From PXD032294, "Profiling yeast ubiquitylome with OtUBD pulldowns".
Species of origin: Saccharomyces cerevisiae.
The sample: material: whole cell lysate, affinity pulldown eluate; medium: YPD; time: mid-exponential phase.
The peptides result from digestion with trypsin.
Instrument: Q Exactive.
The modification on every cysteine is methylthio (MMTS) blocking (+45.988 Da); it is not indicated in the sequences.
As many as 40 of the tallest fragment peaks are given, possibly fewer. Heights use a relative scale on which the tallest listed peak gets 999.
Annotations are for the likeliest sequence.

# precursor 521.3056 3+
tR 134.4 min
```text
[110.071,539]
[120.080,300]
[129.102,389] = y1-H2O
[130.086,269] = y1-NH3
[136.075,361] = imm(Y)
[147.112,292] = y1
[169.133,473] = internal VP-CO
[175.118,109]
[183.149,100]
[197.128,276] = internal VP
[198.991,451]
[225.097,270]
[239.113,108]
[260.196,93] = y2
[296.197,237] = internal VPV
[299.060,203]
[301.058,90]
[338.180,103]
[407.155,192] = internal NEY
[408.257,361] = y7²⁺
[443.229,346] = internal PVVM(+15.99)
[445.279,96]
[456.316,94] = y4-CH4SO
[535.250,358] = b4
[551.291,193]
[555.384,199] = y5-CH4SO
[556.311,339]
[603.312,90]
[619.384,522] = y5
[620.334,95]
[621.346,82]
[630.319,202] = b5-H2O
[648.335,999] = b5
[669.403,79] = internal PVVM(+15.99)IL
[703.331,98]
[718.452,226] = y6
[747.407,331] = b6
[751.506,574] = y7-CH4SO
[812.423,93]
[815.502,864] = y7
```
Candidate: KNEYLVPVVM(+15.99)ILK, secure
Matched intensity: 70%
Backbone bonds with an ion: 7 of 12
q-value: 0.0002
Source protein: DNA-directed RNA polymerase I subunit RPA135 (RPA135, P22138)
Residues: 266-278
Taxon: Saccharomyces cerevisiae
Precursor neutral mass: 1560.895 Da
Residues the ladder does not order: K1-Y4, V9-I11